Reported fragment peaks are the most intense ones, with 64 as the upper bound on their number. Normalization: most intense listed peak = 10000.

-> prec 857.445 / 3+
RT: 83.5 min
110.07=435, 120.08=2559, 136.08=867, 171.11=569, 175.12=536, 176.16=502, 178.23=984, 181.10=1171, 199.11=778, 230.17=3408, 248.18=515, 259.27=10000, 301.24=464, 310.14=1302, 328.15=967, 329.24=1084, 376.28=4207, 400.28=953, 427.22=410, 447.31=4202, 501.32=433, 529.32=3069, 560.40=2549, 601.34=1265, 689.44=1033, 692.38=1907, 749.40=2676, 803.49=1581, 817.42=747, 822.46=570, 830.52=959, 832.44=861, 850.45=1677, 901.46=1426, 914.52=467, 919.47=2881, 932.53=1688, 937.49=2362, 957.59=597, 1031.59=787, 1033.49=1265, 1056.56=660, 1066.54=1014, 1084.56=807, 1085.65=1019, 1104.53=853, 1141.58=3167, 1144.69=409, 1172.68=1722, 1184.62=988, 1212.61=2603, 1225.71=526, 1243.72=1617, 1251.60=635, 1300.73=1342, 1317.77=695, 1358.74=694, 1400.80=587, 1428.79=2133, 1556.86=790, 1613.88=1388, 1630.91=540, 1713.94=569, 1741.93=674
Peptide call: (+229.16)-VAEYGTSFGAPTEVENELAK(+229.16) (probable, 90%)
Modified residues: a TMT 6/10/11-plex tag on the N-terminus and a TMT 6/10/11-plex tag on K20; Chemical formula: C109[13C]8H182N24[15N]2O38; Share of listed intensity explained: 62%; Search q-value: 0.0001; Protein's organism: Bacillus subtilis; Neutral mass: 2569.313 Da; Residues the ladder does not order: P11-E13
Fragment ions: 120.08 is imm F, 136.08 is imm Y, 171.11 is int. PT-CO, 181.10 is int. PT-H2O, 199.11 is int. PT, 230.17 is whole tag, 301.24 is a1, 310.14 is int. PTE-H2O, 328.15 is int. PTE, 329.24 is b1, 376.28 is y1, 400.28 is b2, 427.22 is int. PTEV, 447.31 is y2, 501.32 is a3, 529.32 is b3, 560.40 is y3, 689.44 is y4, 692.38 is b4, 749.40 is b5, 803.49 is y5, 822.46 is a6, 832.44 is b6-H2O, 850.45 is b6, 914.52 is y6-H2O, 919.47 is b7-H2O, 932.53 is y6, 937.49 is b7, 1031.59 is y7, 1056.56 is a8, 1066.54 is b8-H2O, 1084.56 is b8, 1141.58 is b9, 1184.62 is a10, 1212.61 is b10, 1358.74 is y10

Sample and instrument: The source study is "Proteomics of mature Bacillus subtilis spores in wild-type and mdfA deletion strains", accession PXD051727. The sample originates from Bacillus subtilis PY79. The sample: strain: PY79; material: mature spores; extract: high pH reversed-phase peptide fraction; fraction: 3. The digestion used trypsin. Data were collected on Orbitrap Fusion.